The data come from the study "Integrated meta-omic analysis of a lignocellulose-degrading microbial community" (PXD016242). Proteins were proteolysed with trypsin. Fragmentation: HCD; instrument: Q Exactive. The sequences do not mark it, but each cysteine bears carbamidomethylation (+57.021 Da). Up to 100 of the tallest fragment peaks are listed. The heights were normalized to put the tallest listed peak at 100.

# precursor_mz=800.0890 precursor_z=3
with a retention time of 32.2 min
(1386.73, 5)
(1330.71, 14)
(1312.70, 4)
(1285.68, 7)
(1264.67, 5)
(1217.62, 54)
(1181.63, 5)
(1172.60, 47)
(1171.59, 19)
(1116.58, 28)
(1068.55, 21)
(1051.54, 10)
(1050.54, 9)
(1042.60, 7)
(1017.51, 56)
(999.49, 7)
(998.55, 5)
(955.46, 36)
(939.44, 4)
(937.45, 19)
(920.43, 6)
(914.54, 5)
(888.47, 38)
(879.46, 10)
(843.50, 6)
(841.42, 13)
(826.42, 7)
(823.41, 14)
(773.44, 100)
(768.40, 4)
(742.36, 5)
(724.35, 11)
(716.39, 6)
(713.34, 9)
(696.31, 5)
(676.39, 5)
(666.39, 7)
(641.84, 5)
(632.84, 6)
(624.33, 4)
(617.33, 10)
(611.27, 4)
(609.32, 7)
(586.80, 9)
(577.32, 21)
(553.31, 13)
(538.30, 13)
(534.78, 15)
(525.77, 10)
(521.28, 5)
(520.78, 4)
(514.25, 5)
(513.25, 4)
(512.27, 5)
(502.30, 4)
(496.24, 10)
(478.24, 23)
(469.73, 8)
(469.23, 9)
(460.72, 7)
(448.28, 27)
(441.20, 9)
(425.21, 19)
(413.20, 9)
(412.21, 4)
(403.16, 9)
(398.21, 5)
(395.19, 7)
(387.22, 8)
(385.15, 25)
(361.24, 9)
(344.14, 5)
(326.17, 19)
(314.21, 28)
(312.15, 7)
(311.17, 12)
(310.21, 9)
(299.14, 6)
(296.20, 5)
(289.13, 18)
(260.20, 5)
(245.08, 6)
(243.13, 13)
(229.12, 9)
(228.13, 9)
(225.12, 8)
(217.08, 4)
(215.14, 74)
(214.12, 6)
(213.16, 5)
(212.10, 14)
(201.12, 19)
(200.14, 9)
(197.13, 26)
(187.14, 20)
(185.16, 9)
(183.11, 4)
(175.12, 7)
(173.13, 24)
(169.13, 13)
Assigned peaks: 260.20 -> y2, 361.24 -> y3, 448.28 -> y4, 577.32 -> y5, 676.39 -> y6, 773.44 -> y7, 387.22 -> y7++, 888.47 -> y8, 1017.51 -> y9, 1116.58 -> y10, 1217.62 -> y11, 1330.71 -> y12, 998.55 -> y18++, 243.13 -> b2, 403.16 -> b3, 742.36 -> b6, 841.42 -> b7, 955.46 -> b8, 478.24 -> b8++, 1068.55 -> b9, 534.78 -> b9++, 1181.63 -> b10, 641.84 -> b11++, 1312.70 -> y12-H2O, 225.12 -> b2-H2O, 385.15 -> b3-H2O, 513.25 -> b4-H2O, 724.35 -> b6-H2O, 823.41 -> b7-H2O, 412.21 -> b7-H2O++, 937.45 -> b8-H2O, 469.23 -> b8-H2O++, 469.73 -> b8-NH3++, 1050.54 -> b9-H2O, 525.77 -> b9-H2O++, 1264.67 -> b11-H2O, 632.84 -> b11-H2O++, 215.14 -> a2, 169.13 -> int(PV-CO), 173.13 -> int(TV-CO), 183.11 -> int(TV-H2O), 197.13 -> int(PV), 200.14 -> int(NI-CO), 201.12 -> int(TV), 212.10 -> int(PN), 214.12 -> int(NV), 217.08 -> int(ES), 228.13 -> int(NI), 229.12 -> int(VE), 245.08 -> int(ED), 289.13 -> int(CK), 296.20 -> int(LTV-H2O), 311.17 -> int(PNV), 312.15 -> int(DPV), 314.21 -> int(LTV), 326.17 -> int(PVE), 344.14 -> int(VED), 413.20 -> int(PVES), 425.21 -> int(PNVN), 441.20 -> int(VEDP), 514.25 -> int(PVEST), 538.30 -> int(PNVNI), 1051.54 -> b9-H2O M+1
Putative peptide: ELCKPNVNILTVEDPVESTIK (prob. 99%)
PTMs: only the fixed ones
Matched intensity: 77%
Protein's organism: Acetivibrio thermocellus
Precursor neutral mass: 2397.245 Da
Order taken from the database: E1-L2, K4-N6, I20-K21